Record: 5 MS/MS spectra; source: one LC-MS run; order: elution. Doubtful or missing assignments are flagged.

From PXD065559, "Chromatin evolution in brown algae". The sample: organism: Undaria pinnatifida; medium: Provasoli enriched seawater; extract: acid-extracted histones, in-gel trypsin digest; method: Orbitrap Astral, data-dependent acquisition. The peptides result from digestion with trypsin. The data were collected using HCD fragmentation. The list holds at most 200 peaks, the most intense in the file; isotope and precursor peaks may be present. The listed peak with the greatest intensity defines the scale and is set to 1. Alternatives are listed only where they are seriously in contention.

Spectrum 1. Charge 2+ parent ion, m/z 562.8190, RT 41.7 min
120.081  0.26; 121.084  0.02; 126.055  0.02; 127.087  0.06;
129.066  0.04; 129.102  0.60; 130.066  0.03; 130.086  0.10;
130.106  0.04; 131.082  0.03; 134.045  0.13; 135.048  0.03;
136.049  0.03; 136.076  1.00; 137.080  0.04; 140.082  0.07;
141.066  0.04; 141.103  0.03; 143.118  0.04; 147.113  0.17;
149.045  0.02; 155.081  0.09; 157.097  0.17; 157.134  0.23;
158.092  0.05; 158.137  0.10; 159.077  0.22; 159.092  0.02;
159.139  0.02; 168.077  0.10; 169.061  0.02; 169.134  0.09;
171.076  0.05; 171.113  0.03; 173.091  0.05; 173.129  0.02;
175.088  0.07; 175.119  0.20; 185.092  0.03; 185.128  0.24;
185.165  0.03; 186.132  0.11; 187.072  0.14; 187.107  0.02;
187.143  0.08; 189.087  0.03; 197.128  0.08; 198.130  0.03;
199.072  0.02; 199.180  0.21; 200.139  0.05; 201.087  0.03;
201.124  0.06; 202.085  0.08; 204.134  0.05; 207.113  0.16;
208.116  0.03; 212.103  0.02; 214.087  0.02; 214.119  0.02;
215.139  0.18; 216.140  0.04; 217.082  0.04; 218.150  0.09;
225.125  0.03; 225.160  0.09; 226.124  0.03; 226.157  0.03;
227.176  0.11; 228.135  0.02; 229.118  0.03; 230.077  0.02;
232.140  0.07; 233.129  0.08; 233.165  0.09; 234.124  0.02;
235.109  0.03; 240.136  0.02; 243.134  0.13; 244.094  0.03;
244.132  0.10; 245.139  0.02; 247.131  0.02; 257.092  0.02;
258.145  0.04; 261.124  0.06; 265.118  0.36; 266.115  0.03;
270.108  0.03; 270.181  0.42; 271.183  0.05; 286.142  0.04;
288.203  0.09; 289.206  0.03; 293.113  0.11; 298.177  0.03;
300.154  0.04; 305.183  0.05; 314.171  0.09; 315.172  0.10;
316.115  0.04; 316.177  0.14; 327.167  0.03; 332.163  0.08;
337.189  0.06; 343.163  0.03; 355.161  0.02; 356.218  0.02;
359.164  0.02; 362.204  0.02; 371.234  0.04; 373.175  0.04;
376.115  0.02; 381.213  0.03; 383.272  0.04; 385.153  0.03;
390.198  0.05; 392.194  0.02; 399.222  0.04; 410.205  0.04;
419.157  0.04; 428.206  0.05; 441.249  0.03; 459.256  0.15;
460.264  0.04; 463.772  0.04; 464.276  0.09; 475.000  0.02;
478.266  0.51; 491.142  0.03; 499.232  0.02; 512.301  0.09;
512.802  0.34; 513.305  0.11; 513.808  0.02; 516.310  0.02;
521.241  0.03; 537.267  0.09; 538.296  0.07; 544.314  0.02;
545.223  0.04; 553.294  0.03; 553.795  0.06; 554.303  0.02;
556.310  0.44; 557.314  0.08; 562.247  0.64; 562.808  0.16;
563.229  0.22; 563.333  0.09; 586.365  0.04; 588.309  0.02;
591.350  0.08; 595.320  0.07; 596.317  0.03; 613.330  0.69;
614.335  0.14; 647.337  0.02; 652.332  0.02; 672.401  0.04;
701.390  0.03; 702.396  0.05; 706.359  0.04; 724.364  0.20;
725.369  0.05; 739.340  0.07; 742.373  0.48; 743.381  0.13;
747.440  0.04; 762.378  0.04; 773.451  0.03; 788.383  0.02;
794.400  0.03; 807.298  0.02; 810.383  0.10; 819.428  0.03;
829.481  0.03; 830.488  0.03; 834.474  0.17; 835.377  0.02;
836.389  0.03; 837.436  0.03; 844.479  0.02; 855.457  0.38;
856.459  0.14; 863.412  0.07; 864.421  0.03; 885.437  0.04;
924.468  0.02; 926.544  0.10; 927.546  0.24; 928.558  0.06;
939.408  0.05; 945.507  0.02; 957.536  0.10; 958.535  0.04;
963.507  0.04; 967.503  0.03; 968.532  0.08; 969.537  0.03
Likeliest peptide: GVIIEGPPGTGK (0.75)
Peaks accounted for:
147.113  y(1) +K
204.134  y(2) +G
305.183  y(3) +T
362.204  y(4) +G
459.256  y(5) +P
556.310  y(6) +P
613.330  y(7) +G
742.373  y(8) +E
855.457  y(9) +I
968.532  y(10) +I
157.097  b(2) +GV
270.181  b(3) +I
130.086  y(1)-NH3
187.107  y(2)-NH3
441.249  y(5)-H2O
538.296  y(6)-H2O
595.320  y(7)-H2O
724.364  y(8)-H2O
129.102  a(2)
300.154  internal IEG
356.218  internal IIE
410.205  internal PPGTG
130.106  a(2) iso1
271.183  b(3) iso1
557.314  y(6) iso1
614.335  y(7) iso1
725.369  y(8)-H2O iso1
743.381  y(8) iso1
856.459  y(9) iso1
969.537  y(10) iso1

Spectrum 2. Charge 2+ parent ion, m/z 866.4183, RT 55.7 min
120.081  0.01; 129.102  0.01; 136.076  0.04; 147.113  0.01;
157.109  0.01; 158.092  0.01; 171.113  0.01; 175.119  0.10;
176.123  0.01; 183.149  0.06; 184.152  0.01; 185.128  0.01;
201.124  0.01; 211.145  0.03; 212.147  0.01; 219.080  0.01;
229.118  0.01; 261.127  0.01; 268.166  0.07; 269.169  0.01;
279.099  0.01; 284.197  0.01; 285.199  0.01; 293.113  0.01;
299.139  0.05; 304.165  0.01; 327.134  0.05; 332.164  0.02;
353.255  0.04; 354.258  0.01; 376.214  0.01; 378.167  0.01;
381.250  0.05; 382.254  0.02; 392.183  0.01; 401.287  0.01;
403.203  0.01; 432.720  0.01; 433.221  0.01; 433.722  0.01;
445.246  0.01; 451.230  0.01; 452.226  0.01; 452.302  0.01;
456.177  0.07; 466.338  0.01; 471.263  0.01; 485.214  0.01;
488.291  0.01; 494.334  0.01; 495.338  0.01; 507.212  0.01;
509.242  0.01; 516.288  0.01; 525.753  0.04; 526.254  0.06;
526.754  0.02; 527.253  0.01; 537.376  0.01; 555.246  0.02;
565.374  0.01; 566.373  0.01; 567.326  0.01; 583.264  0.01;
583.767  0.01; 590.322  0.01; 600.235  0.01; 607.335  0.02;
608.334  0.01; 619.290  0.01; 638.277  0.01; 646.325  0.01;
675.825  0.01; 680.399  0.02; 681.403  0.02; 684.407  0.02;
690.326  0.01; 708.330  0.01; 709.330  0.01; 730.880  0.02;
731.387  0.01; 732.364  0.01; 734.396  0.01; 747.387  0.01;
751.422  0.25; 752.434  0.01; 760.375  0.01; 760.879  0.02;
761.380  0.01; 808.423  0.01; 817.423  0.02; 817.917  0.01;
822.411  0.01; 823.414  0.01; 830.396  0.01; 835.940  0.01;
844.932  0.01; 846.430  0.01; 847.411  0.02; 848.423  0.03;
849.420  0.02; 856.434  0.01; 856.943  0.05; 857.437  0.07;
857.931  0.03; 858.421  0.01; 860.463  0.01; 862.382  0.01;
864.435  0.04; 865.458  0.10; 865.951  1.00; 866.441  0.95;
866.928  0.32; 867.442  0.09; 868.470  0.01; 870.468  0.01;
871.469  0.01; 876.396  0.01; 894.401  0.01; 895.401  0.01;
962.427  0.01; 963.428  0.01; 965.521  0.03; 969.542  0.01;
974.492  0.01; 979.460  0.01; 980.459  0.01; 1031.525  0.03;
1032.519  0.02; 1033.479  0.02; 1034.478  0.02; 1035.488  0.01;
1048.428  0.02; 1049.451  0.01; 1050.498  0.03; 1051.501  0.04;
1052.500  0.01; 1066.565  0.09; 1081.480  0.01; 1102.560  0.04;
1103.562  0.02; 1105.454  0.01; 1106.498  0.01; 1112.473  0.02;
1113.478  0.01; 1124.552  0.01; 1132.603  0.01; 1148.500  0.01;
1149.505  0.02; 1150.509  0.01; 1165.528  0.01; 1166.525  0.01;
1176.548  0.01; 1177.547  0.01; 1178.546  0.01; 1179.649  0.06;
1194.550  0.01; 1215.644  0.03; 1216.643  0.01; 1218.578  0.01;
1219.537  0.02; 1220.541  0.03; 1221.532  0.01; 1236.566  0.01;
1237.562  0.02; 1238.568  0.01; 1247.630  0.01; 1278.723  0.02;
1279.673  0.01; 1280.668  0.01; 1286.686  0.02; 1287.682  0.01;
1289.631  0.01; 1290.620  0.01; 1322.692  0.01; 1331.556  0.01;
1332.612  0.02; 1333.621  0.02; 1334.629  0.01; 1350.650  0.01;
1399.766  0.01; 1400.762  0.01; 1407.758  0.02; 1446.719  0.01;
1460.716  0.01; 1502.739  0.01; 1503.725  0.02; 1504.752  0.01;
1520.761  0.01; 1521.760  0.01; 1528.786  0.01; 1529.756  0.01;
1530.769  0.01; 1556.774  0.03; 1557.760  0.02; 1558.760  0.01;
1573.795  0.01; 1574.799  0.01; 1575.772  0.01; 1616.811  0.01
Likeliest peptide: [Formyl]-NEGRDYVGEGPEILR (0.35)
Peaks accounted for:
175.119  y(1) +R
401.287  y(3) +IL
684.407  y(6) +GPE
870.468  y(8) +GE
969.542  y(9) +V
1132.603  y(10) +Y
1247.630  y(11) +D
730.880  y(13)++ +GR
485.214  b(4)
600.235  b(5) +D
1048.428  b(9)
1105.454  b(10) +G
1331.556  b(12) +PE
157.109  y(1)-H2O
158.092  y(1)-NH3
136.076  immonium Y
176.123  y(1) iso1
731.387  y(13)++ iso1
871.469  y(8) iso1

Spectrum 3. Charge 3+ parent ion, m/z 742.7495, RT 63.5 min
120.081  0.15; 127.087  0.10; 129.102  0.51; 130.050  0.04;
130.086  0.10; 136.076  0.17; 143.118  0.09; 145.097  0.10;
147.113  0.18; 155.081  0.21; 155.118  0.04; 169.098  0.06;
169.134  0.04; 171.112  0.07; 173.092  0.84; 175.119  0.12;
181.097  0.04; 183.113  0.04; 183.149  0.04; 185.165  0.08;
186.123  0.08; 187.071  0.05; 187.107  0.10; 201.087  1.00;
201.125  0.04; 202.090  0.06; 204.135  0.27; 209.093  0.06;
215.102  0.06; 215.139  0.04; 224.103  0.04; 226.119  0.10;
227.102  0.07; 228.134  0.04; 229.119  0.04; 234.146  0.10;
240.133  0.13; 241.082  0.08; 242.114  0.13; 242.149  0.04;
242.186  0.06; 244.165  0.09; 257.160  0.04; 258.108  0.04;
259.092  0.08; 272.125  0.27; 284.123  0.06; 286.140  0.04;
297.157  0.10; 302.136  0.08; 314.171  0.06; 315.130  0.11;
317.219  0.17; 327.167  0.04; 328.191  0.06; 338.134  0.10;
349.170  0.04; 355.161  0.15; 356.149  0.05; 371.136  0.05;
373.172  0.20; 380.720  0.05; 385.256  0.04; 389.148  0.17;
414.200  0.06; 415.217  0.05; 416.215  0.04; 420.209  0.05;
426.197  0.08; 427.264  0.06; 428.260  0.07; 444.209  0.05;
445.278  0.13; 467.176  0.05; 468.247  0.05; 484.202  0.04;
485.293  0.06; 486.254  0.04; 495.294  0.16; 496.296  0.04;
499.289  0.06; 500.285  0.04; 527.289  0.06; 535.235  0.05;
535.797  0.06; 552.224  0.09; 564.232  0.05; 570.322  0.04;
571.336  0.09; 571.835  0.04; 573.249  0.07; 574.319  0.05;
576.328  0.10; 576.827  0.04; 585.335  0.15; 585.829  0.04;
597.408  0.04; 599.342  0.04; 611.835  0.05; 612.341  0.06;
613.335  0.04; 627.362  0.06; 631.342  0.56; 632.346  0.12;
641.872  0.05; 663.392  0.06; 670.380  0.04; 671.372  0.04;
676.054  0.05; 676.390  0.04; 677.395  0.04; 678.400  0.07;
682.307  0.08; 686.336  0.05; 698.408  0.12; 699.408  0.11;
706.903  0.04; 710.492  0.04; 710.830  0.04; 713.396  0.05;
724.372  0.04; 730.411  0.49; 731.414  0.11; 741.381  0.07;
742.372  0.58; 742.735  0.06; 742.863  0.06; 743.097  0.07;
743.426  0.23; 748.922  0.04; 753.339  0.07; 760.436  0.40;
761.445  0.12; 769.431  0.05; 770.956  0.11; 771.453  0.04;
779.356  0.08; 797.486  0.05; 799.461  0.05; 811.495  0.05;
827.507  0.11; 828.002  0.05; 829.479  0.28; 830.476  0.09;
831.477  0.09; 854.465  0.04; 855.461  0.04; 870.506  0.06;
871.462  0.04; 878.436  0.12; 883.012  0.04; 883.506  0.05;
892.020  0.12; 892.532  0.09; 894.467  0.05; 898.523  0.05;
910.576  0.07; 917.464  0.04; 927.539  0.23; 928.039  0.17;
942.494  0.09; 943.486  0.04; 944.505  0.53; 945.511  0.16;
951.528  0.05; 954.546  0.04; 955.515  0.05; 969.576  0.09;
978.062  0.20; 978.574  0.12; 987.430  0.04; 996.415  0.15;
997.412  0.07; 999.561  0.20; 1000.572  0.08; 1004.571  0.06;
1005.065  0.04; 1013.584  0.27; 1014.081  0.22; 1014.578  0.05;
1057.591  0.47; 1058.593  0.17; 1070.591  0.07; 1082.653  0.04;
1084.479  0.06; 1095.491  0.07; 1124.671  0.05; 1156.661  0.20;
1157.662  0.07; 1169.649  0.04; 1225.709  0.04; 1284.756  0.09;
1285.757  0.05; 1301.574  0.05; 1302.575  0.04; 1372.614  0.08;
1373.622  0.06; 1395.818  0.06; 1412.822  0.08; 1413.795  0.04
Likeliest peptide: DQQEALKQKIIDAQNLLEK isolated at M+1 (0.55)
Peaks accounted for:
147.113  y(1) +K
1156.661  y(10)
1284.756  y(11) +K
1412.822  y(12) +Q
706.903  y(12)++
770.956  y(13)++ +K
827.507  y(14)++ +L
927.539  y(16)++ +EA
129.102  y(1)-H2O
130.086  y(1)-NH3
485.293  y(4)-NH3
599.342  y(5)-NH3
570.322  y(10)-NH3++
698.408  y(12)-NH3++
771.453  y(13)++ iso1
828.002  y(14)++ iso1
928.039  y(16)++ iso1
1157.662  y(10) iso1
1285.757  y(11) iso1

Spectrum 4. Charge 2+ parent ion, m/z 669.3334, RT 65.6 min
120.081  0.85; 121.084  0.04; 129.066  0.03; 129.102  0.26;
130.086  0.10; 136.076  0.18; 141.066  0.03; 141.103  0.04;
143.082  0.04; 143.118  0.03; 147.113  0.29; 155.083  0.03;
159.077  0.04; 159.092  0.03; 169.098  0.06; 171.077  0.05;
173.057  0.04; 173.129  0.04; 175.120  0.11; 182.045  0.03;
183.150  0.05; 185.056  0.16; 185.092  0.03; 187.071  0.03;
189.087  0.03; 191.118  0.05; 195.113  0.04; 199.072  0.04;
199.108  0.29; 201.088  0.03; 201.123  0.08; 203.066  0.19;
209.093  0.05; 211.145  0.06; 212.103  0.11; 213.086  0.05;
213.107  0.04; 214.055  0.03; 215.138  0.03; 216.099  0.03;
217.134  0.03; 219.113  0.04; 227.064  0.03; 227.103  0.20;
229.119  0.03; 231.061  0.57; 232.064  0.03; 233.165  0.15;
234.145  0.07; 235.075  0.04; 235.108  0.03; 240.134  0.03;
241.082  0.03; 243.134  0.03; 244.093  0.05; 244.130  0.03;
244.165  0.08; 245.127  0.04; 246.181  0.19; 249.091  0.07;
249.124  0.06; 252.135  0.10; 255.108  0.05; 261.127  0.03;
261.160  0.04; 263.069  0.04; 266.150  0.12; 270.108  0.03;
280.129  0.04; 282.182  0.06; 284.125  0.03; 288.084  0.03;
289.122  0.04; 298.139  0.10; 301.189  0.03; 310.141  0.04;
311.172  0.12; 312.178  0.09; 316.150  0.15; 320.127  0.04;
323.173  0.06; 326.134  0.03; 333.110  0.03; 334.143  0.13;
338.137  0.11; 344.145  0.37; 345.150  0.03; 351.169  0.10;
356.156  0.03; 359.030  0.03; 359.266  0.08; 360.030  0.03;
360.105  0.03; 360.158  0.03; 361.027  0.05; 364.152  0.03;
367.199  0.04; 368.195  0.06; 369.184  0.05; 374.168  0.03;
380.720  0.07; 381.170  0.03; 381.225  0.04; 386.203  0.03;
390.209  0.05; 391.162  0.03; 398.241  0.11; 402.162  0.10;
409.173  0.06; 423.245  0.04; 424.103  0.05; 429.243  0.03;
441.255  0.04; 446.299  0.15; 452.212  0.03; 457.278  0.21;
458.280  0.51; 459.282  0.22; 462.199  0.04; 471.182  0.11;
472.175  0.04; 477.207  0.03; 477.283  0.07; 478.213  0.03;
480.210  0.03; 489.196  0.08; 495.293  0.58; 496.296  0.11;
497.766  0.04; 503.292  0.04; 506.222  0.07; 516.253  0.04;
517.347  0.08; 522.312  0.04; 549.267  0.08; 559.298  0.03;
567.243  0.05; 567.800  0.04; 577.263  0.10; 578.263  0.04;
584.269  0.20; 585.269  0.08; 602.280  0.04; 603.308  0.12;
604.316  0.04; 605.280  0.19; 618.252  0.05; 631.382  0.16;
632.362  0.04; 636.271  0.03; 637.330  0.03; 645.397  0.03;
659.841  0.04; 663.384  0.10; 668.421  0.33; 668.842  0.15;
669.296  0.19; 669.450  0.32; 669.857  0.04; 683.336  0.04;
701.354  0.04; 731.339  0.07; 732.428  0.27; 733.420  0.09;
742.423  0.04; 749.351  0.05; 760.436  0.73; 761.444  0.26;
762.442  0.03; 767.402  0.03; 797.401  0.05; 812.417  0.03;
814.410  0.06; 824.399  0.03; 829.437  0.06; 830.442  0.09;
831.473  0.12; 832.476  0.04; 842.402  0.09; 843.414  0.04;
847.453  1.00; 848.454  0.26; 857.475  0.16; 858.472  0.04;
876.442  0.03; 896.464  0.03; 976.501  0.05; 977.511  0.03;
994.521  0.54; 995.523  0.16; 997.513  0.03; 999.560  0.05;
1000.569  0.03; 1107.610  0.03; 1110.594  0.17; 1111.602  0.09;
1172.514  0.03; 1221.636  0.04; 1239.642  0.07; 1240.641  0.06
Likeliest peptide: DDLFN[Deamidated]TNASIVK (0.95)
Molecular formula: C58H92N14O22; Precursor mass error: +0.9 ppm
Peaks accounted for:
147.113  y(1) +K
246.181  y(2) +V
359.266  y(3) +I
446.299  y(4) +S
631.382  y(6) +NA
732.428  y(7) +T
847.453  y(8) +N[Deamidated]
994.521  y(9) +F
497.766  y(9)++
1107.610  y(10) +L
231.061  b(2) +DD
344.145  b(3) +L
129.102  y(1)-H2O
130.086  y(1)-NH3
829.437  y(8)-H2O
603.308  y(11)-NH3++
326.134  b(3)-H2O
203.066  a(2)
316.150  a(3)
364.152  internal FN[Deamidated]T
374.168  internal TNAS
386.203  internal NASI
402.162  internal N[Deamidated]TNA
120.081  immonium F
121.084  immonium F iso1
232.064  b(2) iso1
345.150  b(3) iso1
848.454  y(8) iso1
995.523  y(9) iso1

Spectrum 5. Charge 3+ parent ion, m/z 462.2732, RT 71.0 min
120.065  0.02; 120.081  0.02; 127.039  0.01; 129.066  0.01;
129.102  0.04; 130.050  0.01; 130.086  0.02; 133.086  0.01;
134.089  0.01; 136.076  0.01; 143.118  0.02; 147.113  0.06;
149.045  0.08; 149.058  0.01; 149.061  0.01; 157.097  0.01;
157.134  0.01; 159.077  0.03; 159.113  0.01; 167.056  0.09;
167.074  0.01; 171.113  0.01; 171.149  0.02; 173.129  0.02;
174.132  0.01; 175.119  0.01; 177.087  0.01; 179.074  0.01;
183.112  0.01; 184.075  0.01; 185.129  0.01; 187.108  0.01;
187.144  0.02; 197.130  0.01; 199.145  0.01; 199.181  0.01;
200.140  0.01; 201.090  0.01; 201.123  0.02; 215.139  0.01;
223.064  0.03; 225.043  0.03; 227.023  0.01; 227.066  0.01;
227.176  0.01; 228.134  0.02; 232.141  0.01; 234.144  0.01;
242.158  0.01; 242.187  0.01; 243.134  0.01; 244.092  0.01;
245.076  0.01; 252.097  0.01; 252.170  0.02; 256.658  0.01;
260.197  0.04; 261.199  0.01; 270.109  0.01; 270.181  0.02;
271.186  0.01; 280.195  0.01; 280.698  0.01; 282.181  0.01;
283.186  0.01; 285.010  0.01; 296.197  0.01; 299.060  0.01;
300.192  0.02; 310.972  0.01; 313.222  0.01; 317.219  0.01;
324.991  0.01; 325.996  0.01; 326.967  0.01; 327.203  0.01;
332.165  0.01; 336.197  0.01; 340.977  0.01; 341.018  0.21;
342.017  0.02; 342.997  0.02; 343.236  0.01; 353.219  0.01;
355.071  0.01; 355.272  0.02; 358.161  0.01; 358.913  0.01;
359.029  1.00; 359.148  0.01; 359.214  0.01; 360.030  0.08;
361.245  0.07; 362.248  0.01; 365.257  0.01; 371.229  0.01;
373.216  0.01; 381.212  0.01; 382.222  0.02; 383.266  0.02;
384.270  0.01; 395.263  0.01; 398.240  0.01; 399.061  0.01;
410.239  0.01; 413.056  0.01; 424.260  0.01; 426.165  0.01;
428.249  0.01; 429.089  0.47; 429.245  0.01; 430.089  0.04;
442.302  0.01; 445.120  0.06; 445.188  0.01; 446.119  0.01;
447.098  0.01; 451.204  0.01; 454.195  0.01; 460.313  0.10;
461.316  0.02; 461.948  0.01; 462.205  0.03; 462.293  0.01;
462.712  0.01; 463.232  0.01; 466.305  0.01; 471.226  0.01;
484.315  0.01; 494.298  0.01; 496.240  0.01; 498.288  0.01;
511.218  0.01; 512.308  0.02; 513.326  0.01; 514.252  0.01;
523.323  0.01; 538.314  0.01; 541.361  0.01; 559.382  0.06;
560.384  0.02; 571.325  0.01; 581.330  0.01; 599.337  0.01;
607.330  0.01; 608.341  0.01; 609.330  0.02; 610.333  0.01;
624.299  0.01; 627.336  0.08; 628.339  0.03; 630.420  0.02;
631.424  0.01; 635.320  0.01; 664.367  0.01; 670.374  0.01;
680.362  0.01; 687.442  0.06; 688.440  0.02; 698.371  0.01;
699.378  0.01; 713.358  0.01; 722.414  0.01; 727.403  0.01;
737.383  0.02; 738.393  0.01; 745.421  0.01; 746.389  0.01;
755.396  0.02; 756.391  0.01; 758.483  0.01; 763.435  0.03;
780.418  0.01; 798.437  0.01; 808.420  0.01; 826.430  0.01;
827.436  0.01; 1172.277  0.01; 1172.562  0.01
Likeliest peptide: [Formyl]-KVLEEAGAVVTLK (0.75)
Peaks accounted for:
147.113  y(1) +K
260.197  y(2) +L
361.245  y(3) +T
460.313  y(4) +V
559.382  y(5) +V
280.195  y(5)++
630.420  y(6) +A
687.442  y(7) +G
758.483  y(8) +A
157.097  b(1) +[Formyl]-K
185.129  b(3)++ +VL
498.288  b(4) +E
627.336  b(5) +E
698.371  b(6) +A
755.396  b(7) +G
826.430  b(8) +A
130.086  y(1)-NH3
242.187  y(2)-H2O
343.236  y(3)-H2O
442.302  y(4)-H2O
371.229  y(8)-NH3++
609.330  b(5)-H2O
680.362  b(6)-H2O
737.383  b(7)-H2O
808.420  b(8)-H2O
129.102  a(1)
599.337  a(5)
670.374  a(6)
727.403  a(7)
798.437  a(8)
228.134  internal GAV
270.181  internal AVV
282.181  internal VVT-H2O
300.192  internal VVT
327.203  internal GAVV
261.199  y(2) iso1
271.186  internal AVV iso1
280.698  y(5)++ iso1
283.186  internal VVT-H2O iso1
362.248  y(3) iso1
461.316  y(4) iso1
560.384  y(5) iso1
610.333  b(5)-H2O iso1
628.339  b(5) iso1
631.424  y(6) iso1
688.440  y(7) iso1
699.378  b(6) iso1
738.393  b(7)-H2O iso1
827.436  b(8) iso1